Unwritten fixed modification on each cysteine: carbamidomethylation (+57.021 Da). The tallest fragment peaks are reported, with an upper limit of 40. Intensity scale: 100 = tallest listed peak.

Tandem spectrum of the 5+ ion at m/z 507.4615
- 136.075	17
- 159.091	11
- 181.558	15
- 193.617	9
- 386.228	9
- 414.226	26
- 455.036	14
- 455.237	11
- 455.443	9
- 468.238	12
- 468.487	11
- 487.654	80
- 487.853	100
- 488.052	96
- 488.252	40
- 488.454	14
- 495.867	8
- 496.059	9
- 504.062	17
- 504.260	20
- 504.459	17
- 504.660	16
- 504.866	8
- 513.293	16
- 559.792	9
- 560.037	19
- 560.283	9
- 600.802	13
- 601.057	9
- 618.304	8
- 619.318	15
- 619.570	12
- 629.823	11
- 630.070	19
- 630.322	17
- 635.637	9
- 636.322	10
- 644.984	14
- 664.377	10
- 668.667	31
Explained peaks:
664.377 y5
414.226 b3 +RAW
513.293 b4 +V
455.237 b7-NH3 2+
386.228 a3
504.062 precursor-NH3 5+
136.075 Imm-Y
159.091 Imm-W
504.260 precursor-NH3 5+ iso1
504.459 precursor-NH3 5+ iso2
504.660 precursor-NH3 5+ iso3
Match: RAWVAWRNRCQNRDVRQYV
Reliability: low, 60%
Competing matches: none in contention
Observed mass: 2532.271 Da

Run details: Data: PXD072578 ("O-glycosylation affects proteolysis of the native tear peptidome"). The specimen is from Homo sapiens. Endogenous (native) tear fluid peptides were profiled to characterise circulating O-glycopeptides and how O-glycan proximity affects proteolytic cleavage. Tear fluid from two individual donors and one pooled sample was analysed label-free without enzymatic digestion. Enzyme field: none; sample not digested. Run on Orbitrap Eclipse, fragmented with HCD.